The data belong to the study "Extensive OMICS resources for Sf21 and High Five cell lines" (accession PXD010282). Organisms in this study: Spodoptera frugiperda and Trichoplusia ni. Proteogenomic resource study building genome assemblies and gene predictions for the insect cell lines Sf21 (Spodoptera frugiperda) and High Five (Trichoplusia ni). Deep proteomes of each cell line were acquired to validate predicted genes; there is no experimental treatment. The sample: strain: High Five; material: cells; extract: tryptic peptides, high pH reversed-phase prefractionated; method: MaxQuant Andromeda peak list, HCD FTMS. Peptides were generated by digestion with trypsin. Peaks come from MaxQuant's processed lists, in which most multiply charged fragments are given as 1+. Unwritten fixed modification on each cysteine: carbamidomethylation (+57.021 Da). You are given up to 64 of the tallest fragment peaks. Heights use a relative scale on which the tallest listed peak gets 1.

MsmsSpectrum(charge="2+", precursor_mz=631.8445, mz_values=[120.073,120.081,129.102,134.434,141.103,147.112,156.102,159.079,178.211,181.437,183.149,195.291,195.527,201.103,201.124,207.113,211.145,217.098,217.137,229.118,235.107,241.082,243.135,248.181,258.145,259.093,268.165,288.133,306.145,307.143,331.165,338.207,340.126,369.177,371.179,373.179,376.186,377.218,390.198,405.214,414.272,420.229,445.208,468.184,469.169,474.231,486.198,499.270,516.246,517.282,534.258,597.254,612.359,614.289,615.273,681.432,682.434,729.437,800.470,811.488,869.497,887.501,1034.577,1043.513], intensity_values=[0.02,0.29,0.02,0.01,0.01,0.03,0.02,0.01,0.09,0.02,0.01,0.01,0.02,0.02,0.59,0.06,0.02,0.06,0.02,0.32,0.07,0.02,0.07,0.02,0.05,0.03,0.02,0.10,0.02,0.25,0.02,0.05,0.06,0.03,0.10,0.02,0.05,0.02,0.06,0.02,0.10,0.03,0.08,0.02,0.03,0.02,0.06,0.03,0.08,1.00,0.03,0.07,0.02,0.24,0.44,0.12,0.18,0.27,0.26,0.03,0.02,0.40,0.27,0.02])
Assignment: DIFSAVLPLCK, probability 99%
PTMs: only the fixed ones | Elemental formula: C58H95N13O16S | Calculated mass: 1261.6740 Da | Mass error: +0.3 ppm | Intensity explained: 68% | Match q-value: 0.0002
Labelled peaks:
ion	m/z
y1	147.112
y2	307.143
y3	420.229
y4	517.282
y6	729.437
y7	800.470
y8	887.501
y9	1034.577
b2	229.118
b3	376.186
b5	534.258
y1-18	129.102
y4-18	499.270
y8-18	869.497
b4-18	445.208
b5-18	516.246
a2	201.124
int. LP-28	183.149
int. FS-28	207.113
int. LP	211.145
int. FS-18	217.098
int. FS	235.107
int. SAV	258.145
int. FSA-18	288.133
int. FSA	306.145
int. FSAV	405.214
imm F	120.081